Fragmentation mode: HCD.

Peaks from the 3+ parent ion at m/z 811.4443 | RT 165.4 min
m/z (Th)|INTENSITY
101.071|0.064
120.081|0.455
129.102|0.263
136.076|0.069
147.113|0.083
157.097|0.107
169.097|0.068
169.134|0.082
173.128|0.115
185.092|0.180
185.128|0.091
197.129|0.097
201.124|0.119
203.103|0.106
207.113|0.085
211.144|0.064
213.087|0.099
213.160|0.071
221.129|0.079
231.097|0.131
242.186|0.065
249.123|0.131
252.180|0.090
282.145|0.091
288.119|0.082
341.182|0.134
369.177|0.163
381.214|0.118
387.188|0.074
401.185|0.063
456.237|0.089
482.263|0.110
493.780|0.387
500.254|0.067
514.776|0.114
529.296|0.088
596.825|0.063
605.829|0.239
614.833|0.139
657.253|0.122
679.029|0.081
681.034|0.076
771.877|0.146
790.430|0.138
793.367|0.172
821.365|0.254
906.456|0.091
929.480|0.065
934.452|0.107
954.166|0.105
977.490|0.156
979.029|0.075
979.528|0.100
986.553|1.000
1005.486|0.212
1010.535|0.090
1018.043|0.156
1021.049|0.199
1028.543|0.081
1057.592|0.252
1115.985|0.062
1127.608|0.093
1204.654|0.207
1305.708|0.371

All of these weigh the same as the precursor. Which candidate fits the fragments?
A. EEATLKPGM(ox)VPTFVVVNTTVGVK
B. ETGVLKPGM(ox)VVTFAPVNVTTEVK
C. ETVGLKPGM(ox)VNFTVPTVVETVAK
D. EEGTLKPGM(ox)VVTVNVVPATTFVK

The answer is B, ETGVLKPGM(ox)VVTFAPVNVTTEVK. Matched ions (b and y): 1 for A, 17 for B, 6 for C and 2 for D.

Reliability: confident, 99%
Matched peaks: 147.113: y1 | 790.430: y7 | 986.553: y9 | 493.780: y9²⁺ | 1057.592: y10 | 529.296: y10²⁺ | 1204.654: y11 | 1305.708: y12 | 231.097: b2 | 288.119: b3 | 387.188: b4 | 929.480: b9 | 1028.543: b10 | 514.776: b10²⁺ | 1127.608: b11 | 614.833: b12²⁺ | 979.029: b19²⁺ | 129.102: y1-H2O | 213.087: b2-H2O | 369.177: b4-H2O | 482.263: b5-H2O | 456.237: b9-H2O²⁺ | 1010.535: b10-H2O | 605.829: b12-H2O²⁺ | 203.103: a2 | 157.097: internal-GV | 169.097: internal-AP | 169.134: internal-PV-CO | 173.128: internal-VT-CO | 197.129: internal-PV | 201.124: internal-VT | 213.160: internal-VL | 221.129: internal-TF-CO | 242.186: internal-LK | 249.123: internal-TF | 401.185: internal-PGM(ox)V | 500.254: internal-PGM(ox)VV | 120.081: imm F | 979.528: b19²⁺+i